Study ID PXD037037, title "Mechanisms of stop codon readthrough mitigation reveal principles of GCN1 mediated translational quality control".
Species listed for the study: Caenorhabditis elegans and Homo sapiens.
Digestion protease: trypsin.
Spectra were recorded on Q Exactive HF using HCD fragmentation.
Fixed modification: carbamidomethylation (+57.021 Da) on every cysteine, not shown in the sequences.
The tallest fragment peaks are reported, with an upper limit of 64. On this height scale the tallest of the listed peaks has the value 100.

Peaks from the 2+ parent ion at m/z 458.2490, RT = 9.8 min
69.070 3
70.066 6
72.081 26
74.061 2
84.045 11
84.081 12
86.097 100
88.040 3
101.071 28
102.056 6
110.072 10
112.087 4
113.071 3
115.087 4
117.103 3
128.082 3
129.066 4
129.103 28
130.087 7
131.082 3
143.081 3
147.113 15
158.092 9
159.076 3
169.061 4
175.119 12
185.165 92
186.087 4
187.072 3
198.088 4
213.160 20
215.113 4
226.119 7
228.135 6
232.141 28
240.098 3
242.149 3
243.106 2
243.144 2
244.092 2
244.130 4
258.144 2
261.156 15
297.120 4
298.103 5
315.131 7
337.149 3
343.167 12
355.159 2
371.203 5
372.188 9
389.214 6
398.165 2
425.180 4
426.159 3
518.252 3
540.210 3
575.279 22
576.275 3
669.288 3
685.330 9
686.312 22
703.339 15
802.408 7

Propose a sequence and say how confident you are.
1) IVQGEQNK (confidence 99%)

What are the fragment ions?
86.097 imm. L/I | 185.165 a2 | 101.071 imm. Q | 129.103 y1-H2O | 72.081 imm. V | 686.312 y6-NH3 | 575.279 y5 | 213.160 b2 | 147.113 y1 | 261.156 y2 | 703.339 y6 | 343.167 y6-H2O^2 | 84.081 imm. K-NH3 | 84.045 imm. E-H2O | 685.330 y6-H2O | 372.188 y3-NH3 | 158.092 internal-QG-CO | 130.087 y1-NH3 | 802.408 y7 | 315.131 internal-QGE | 228.135 internal-VQ | 102.056 imm. E | 389.214 y3 | 371.203 y3-H2O | 169.061 internal-GE-H2O | 244.130 y2-NH3 | 186.087 internal-QG | 297.120 internal-QGE-H2O | 187.072 internal-GE | 159.076 internal-GE-CO | 518.252 y4 | 243.144 y2-H2O

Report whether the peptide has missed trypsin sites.
None were missed.